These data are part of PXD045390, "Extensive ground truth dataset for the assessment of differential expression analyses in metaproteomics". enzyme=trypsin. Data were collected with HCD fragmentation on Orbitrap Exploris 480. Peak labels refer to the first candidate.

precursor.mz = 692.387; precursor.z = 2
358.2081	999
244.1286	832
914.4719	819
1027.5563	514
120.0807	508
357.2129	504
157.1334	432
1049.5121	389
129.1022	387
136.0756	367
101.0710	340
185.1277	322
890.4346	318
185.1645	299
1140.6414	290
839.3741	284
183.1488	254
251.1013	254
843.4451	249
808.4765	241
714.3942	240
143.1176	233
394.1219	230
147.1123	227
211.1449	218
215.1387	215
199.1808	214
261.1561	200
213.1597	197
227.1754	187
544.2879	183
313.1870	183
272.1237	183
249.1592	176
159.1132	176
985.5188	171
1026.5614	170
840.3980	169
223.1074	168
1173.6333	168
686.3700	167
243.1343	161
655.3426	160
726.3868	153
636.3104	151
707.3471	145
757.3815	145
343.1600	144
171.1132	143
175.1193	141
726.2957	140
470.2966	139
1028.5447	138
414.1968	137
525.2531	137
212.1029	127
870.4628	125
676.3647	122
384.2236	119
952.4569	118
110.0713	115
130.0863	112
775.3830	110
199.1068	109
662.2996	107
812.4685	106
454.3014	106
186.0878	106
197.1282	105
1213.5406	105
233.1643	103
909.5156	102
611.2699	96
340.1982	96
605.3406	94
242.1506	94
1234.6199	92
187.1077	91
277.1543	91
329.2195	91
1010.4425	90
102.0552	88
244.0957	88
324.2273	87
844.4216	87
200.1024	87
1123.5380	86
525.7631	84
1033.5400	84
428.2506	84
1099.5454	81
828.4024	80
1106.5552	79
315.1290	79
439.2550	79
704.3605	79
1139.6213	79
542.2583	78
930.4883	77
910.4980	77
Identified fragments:
m/z 147.1123: y1 +K
m/z 261.1561: y2 +N
m/z 358.2081: y3 +P
m/z 544.2879: y4 +W
m/z 714.3942: y6 +GL
m/z 914.4719: y8 +AE
m/z 1027.5563: y9 +I
m/z 1140.6414: y10 +L
m/z 244.1286: b3 +SGV
m/z 357.2129: b4 +L
m/z 470.2966: b5 +I
m/z 1026.5614: b10
m/z 129.1022: y1-H2O
m/z 130.0863: y1-NH3
m/z 340.1982: y3-H2O
m/z 329.2195: a4
m/z 102.0552: imm. E
Peptide matches:
1. SGVLIAEGLWPNK (confidence 0.99)
Mods: none | Elemental formula: C64H102N16O18 | Cleavages seen: 8 of 12 | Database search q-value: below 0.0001 | Precursor neutral mass: 1382.759 Da | Order not shown by the fragments: S1-V3, A6-E7, G8-L9
Likely interfering peptide: ALQAAEAAIANPLLDETSM(ox)K [z=3] - b2 185.1277, b3 313.1870, b4 384.2236, y5 611.2699, b7 655.3426, y6 726.2957, b10 910.4980, y9 1049.5121